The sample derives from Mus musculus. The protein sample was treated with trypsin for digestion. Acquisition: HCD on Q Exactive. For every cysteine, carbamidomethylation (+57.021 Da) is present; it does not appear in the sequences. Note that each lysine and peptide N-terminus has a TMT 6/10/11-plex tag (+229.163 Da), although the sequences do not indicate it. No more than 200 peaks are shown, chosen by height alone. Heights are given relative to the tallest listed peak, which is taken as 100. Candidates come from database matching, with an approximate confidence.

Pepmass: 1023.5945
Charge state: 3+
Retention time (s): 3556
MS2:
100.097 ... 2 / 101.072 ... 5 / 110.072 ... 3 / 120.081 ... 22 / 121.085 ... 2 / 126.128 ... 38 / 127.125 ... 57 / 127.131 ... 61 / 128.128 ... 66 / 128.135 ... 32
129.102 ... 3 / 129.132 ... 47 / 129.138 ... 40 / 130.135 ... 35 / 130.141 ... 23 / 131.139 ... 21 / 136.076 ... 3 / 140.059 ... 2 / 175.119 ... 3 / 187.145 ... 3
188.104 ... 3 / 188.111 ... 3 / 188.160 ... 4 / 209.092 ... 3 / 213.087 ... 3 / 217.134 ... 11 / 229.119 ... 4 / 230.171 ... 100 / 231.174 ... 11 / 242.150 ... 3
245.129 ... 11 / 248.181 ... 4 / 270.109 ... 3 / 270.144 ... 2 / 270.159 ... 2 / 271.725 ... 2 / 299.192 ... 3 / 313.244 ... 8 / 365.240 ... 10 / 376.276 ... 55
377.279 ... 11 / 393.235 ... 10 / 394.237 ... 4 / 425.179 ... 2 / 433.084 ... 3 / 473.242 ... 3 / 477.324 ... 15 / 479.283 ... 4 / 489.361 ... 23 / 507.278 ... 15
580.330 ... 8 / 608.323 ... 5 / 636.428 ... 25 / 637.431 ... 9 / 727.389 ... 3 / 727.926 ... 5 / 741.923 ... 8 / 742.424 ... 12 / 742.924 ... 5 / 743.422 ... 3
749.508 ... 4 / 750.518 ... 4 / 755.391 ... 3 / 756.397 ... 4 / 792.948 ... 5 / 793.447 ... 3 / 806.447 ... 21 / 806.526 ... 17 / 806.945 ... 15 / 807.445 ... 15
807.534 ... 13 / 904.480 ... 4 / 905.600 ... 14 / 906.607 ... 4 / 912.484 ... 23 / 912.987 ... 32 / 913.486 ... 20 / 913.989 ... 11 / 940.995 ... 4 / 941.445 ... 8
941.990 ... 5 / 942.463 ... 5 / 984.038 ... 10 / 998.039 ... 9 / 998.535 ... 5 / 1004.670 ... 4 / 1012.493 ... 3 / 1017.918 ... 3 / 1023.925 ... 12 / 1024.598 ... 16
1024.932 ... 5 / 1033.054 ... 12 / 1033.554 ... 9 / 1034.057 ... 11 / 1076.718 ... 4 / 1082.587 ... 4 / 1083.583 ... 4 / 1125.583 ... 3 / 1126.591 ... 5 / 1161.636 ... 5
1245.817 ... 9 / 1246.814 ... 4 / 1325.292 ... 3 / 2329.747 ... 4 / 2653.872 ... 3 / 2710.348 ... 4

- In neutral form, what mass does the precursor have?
  M = (m/z − 1.00728) × 3 = 3067.762 Da.

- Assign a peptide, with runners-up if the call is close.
    YNTFGEALKQ[Deamidated]PDGIAVVGIFLK - confident, 99%

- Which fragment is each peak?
  immonium F at 120.081; immonium F iso1 at 121.085; reporter at 126.128; reporter at 127.125; reporter at 127.131; reporter at 128.128; reporter at 128.135; reporter at 129.132; reporter at 129.138; reporter at 130.135; reporter at 130.141; reporter at 131.139; immonium Y at 136.076; internal PD at 213.087; tag ion at 230.171; tag ion iso1 at 231.174; internal GIA at 242.150; internal PDG at 270.109; a1 at 365.240; y1 at 376.276; y1 iso1 at 377.279; b1 at 393.235; b1 iso1 at 394.237; a2 at 479.283; y2 at 489.361; b2 at 507.278; a3 at 580.330; b3 at 608.323; y3 at 636.428; y3 iso1 at 637.431; b9^2+ at 741.923; b9^2+ iso1 at 742.424; b9^2+ iso2 at 742.924; b9^2+ iso3 at 743.422; y4 at 749.508; y4 iso1 at 750.518; b4 at 755.391; b10^2+ at 806.447; y5 at 806.526; b10^2+ iso1 at 806.945; b10^2+ iso2 at 807.445; y5 iso1 at 807.534; y6 at 905.600; y6 iso1 at 906.607; b12^2+ at 912.484; b12^2+ iso1 at 912.987; b12^2+ iso2 at 913.486; b12^2+ iso3 at 913.989; b13^2+ at 940.995; b6 at 941.445; y7 at 1004.670; b7 at 1012.493; p-NH3^3+ at 1017.918; b15^2+ at 1033.054; b15^2+ iso1 at 1033.554; b15^2+ iso2 at 1034.057; b16^2+ at 1082.587; b8 at 1125.583; y10 at 1245.817; y10 iso1 at 1246.814

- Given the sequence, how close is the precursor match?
  Against the calculated m/z of 1023.5928, the error is +1.6 ppm.